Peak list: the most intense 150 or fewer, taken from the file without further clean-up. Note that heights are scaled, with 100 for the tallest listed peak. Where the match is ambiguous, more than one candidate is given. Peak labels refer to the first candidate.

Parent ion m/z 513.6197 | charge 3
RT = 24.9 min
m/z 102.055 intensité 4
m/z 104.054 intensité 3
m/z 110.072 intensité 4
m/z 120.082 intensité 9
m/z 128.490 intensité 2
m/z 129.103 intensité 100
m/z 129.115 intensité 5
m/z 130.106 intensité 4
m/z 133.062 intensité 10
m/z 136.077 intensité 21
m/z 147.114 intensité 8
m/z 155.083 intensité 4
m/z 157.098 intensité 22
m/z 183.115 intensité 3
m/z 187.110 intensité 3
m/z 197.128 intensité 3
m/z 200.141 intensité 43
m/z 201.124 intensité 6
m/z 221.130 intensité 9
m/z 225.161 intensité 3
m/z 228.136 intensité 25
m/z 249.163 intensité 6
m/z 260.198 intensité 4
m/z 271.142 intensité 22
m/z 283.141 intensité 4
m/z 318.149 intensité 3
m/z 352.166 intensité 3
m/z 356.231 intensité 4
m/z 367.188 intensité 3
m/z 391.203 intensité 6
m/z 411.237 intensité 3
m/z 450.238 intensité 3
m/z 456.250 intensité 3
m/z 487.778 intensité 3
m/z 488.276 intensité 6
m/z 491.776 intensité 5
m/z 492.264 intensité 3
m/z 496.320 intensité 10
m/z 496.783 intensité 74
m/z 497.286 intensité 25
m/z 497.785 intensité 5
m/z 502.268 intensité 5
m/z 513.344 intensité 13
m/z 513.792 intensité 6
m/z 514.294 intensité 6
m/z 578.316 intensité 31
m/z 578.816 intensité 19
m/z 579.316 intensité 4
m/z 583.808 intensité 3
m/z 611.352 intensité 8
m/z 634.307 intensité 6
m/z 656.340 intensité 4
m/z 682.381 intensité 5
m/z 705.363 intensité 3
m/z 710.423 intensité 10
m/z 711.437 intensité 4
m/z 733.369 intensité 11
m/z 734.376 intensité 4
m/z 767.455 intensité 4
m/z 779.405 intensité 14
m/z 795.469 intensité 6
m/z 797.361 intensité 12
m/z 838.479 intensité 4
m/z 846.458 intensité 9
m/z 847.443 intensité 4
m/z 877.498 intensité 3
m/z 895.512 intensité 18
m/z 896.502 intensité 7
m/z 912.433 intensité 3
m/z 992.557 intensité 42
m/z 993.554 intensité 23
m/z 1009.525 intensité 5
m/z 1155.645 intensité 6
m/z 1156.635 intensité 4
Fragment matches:
147.11,y1 +K
260.20,y2 +L
496.32,y4 +HV
611.35,y5 +D
710.42,y6 +V
838.48,y7 +Q
895.51,y8 +G
992.56,y9 +P
496.78,y9++
578.32,y10++ +Y
157.10,b2 +GV
271.14,b3 +N
411.24,y7-NH3++
877.50,y8-H2O
487.78,y9-H2O++
488.28,y9-NH3++
129.10,a2
155.08,internal PG
200.14,internal NI-CO
228.14,internal NI
283.14,internal PGQ
318.15,internal YPG
352.17,internal VDH
110.07,imm. H
136.08,imm. Y
130.11,a2 13C
497.29,y9++ 13C
497.79,y9++ 13C2
578.82,y10++ 13C
579.32,y10++ 13C2
993.55,y9 13C
Putative IDs:
  GVNIYPGQVDHVLK, very strong, 99%
Modified residues: none
Molecular formula: C70H111N19O20
Precursor mass error: +7.8 ppm
Intensity explained: 70%
Bonds covered: 11 of 13
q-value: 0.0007
Protein: Phenylacetate-coenzyme A ligase (SAMN02745219_00225, A0A1M6APC6)
Location: 336-349
Precursor neutral mass: 1537.837 Da
Residues whose order the peaks leave open: G1-V2, H11-V12

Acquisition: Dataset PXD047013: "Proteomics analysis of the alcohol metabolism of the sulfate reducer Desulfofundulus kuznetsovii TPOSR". The sample was prepared from Desulfofundulus sp. TPOSR. Experimental condition: strain: TPOSR (DSM 110707); genome: GCF_011393055.1; material: cells; treatment: methanol (20 mM) as electron donor; time: mid-exponential phase. Peptides were produced with trypsin as the protease. Mass spectrometer: Orbitrap Exploris 480. Fragmentation method: HCD.